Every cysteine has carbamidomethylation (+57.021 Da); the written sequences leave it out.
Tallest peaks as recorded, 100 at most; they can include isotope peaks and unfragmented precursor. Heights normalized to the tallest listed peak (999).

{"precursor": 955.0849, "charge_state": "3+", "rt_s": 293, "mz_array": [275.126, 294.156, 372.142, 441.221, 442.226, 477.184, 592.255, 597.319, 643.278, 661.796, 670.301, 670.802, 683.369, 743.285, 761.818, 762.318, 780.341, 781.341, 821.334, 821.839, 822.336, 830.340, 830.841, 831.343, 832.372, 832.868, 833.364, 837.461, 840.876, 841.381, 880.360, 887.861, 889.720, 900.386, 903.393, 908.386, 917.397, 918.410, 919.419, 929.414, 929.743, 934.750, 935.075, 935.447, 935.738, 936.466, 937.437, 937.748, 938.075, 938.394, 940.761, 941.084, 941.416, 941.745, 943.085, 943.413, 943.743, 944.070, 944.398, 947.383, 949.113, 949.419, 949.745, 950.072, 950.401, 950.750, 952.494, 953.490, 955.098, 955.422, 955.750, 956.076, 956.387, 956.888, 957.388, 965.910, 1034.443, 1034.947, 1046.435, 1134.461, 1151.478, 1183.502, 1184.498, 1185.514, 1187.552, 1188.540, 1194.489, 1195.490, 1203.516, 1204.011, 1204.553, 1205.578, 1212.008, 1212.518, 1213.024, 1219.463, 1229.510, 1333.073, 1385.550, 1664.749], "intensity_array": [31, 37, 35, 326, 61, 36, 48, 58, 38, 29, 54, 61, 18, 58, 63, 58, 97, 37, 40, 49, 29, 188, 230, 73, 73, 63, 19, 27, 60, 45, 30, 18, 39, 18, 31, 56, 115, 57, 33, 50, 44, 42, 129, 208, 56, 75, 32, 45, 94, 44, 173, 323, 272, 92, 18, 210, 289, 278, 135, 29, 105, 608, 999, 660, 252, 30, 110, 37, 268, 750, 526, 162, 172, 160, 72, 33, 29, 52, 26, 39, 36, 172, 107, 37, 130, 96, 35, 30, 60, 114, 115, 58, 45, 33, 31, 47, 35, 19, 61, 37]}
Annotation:
  949.42 prec-NH3 3+
  441.22 y3
  830.84 y13 2+ M+1
  935.45 b7-NH3
  830.34 y13 2+
  1183.50 y9
  1187.55 b9-NH3
  1204.55 b9
  917.40 y7
  1204.01 b19-NH3 2+ M+1
  952.49 b7
  1184.50 y9 M+1
  780.34 y6
  831.34 y13 2+ M+2
  832.37 b13-NH3 2+
  761.82 y12 2+
  832.87 b13-NH3 2+ M+1
  1385.55 y11
  442.23 y3 M+1
  1203.52 b19-NH3 2+
  840.88 b13 2+
  762.32 y12 2+ M+1
  821.84 y13-NH3 2+
  592.26 y9 2+
  1212.01 b19 2+
  841.38 b13 2+ M+1
  821.33 y13-H2O 2+
  643.28 y5
  953.49 b7 M+1
  781.34 y6 M+1
  477.18 internal DHHS
  1212.52 b19 2+ M+1
  1213.02 b19 2+ M+2
  275.13 internal HH
  947.38 y15-H2O 2+
  822.34 y13-NH3 2+ M+1
  837.46 b6
  1046.44 y8
  833.36 b13-NH3 2+ M+2
  887.86 y14 2+
  900.39 y7-NH3
  683.37 b5-NH3
Leading candidate: [+43.0058]-RIHIHHDHDHHSDHEHHSDHER (0.99)
Formula: C117H163N49O38 | Theoretical neutral mass: 2862.2329 Da | Precursor mass error: +0.0 ppm | Explained intensity: 33% | Cleavages seen: 12 of 21 | Protein's organism: Homo sapiens | Residues whose order the peaks leave open: R1-H6, S12-D13, S18-D19, H20-R22

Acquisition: Sample from Homo sapiens. The peptides come from proteins digested with trypsin. Fragmentation used: HCD.